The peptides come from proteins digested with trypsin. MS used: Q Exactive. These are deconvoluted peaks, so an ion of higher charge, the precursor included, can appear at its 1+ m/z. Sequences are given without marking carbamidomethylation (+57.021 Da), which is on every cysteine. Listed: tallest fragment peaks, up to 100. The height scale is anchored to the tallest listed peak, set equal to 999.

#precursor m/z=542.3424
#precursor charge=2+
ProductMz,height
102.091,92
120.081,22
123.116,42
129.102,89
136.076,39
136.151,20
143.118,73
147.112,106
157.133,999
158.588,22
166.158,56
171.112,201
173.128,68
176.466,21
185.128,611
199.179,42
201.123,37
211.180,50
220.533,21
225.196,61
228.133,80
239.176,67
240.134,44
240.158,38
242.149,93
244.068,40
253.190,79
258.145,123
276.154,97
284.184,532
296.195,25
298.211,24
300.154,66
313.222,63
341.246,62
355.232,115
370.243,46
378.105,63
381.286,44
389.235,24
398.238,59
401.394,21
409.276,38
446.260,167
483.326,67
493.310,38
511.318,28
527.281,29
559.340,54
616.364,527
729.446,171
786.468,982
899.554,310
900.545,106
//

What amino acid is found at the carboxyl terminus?
Lysine (K).

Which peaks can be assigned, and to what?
[(129.10, "y1-H2O"), (143.12, "int IG-CO"), (147.11, "y1"), (157.13, "a2"), (171.11, "int IG"), (185.13, "b2"), (228.13, "int GLG"), (258.15, "y2-H2O"), (276.15, "y2"), (298.21, "b3"), (300.15, "int GLE"), (355.23, "b4"), (389.24, "y3"), (446.26, "y4"), (559.34, "y5"), (616.36, "y6"), (729.45, "y7"), (786.47, "y8"), (899.55, "y9")]

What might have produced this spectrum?
ALIGLGLGLEK (0.99)

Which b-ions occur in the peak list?
b2, b3 and b4.

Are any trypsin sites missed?
No, none.